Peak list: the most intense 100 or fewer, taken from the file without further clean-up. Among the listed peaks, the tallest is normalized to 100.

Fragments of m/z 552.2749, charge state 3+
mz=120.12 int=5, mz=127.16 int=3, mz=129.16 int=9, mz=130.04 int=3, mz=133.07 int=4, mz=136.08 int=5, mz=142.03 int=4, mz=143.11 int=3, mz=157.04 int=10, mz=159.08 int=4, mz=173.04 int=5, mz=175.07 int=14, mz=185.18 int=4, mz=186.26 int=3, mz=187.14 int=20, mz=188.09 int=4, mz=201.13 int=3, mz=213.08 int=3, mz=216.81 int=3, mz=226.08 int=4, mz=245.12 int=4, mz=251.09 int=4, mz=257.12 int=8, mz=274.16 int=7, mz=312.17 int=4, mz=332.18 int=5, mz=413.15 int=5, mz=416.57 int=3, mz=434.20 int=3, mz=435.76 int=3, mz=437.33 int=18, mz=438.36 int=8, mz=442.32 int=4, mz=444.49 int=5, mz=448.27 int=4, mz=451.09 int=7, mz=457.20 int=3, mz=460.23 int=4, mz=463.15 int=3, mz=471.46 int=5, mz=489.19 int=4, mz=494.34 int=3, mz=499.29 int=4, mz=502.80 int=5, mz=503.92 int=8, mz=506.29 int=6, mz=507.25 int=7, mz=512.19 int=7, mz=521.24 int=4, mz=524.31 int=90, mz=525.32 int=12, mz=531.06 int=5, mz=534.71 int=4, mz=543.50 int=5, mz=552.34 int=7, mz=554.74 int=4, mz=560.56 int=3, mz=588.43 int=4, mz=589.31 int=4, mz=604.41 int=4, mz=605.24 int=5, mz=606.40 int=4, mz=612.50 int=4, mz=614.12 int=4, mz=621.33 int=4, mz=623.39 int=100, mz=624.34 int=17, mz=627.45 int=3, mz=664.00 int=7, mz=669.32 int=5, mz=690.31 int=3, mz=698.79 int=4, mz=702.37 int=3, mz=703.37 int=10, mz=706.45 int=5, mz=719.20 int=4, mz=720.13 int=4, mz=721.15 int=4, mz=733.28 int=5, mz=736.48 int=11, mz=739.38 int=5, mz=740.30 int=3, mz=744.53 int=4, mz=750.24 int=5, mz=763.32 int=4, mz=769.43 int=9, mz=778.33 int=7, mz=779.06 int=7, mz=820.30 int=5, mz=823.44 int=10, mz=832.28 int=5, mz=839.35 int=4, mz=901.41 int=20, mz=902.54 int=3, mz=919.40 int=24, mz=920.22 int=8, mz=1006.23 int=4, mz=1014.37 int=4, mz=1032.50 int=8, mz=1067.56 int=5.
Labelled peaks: y1 +R (175.07) | y2 +V (274.16) | y3 +Y (437.33) | y4 +S (524.31) | y5 +V (623.39) | y6 +I (736.48) | y7 +S (823.44) | y9 +DE (1067.56) | b2 +VG (157.04) | b5 +GDK (457.20) | b7 +MD (703.37) | b8 +E (832.28) | b9 +S (919.40) | b9 2+ (460.23) | b10 +I (1032.50) | y4-H2O (506.29) | y14-H2O 2+ (769.43) | b9-H2O (901.41) | a2 (129.16) | Imm-Y (136.08) | y4 M+1 (525.32) | y5 M+1 (624.34) | b9-H2O M+1 (902.54) | b9 M+1 (920.22)
ID: VGGDKMDESIVSYVR (very high)
Modified residues: none
Molecular formula: C70H115N19O25S
Monoisotopic mass: 1653.8032 Da
Observed mass: 1653.803 Da
Residues whose order the peaks leave open: V1-G2, G3-K5

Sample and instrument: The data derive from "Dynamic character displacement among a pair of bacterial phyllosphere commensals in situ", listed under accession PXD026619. The study covers Rhizobium sp. Leaf68 and Sphingomonas sp. Leaf257. Peptides were generated by digestion with trypsin. Acquired on Orbitrap Fusion with HCD. Fragments were measured at unit resolution, so match them within 0.5 m/z.